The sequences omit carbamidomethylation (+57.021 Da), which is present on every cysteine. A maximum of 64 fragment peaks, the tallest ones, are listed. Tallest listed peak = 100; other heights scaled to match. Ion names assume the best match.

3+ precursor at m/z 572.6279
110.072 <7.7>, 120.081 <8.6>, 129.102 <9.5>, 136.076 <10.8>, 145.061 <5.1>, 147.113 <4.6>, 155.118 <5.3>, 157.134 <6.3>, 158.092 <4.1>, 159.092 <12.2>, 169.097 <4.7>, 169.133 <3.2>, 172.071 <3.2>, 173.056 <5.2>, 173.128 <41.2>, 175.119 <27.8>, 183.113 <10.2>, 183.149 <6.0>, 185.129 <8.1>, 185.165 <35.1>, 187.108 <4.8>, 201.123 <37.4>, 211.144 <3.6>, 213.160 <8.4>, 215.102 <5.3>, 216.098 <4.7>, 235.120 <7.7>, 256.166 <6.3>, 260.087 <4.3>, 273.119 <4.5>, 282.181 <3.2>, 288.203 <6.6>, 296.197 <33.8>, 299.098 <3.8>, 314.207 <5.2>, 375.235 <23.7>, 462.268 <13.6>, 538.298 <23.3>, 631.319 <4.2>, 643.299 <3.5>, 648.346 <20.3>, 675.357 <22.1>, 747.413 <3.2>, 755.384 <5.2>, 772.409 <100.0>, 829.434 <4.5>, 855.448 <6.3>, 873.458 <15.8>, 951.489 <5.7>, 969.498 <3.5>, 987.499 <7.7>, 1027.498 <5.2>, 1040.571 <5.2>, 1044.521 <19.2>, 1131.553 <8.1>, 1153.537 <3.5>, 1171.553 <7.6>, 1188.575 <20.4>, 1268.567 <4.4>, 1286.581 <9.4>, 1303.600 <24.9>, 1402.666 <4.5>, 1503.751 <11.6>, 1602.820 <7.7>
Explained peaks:
ion	m/z
Imm-H	110.072
Imm-Y	136.076
GS internal	145.061
y1-NH3	158.092
GN internal	172.071
DG internal	173.056
a2	173.128
y1	175.119
b2-H2O	183.113
LV-CO internal	185.165
VD-CO internal	187.108
b2	201.123
LV internal	213.160
VD internal	215.102
NT internal	216.098
PH internal	235.120
DGS internal	260.087
GNT internal	273.119
y2	288.203
b3-H2O	296.197
b3	314.207
y3	375.235
y4	538.298
y12-H2O++	643.299
y5	675.357
y6-NH3	755.384
y6	772.409
y7-H2O	855.448
y7	873.458
y8-H2O	969.498
y8	987.499
y9-NH3	1027.498
y9	1044.521
y10	1131.553
y11-NH3	1171.553
y11	1188.575
y12-NH3	1286.581
y12	1303.600
y13	1402.666
Peptide: LSLVDGSGNTPHYSLR
Match confidence: 99%
Other possibilities: -
Bonds covered: 14 of 15
Precursor neutral mass: 1714.862 Da
Residues whose order the peaks leave open: L1-S2

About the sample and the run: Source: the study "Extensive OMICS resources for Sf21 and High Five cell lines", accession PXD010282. The study covers Spodoptera frugiperda and Trichoplusia ni. Sample conditions: strain: Sf21; material: cells; extract: tryptic peptides, high pH reversed-phase prefractionated; method: MaxQuant Andromeda peak list, HCD FTMS. Proteins were cut into peptides with trypsin. Processing: isotope clusters collapsed and converted to charge 1; other peaks left as measured.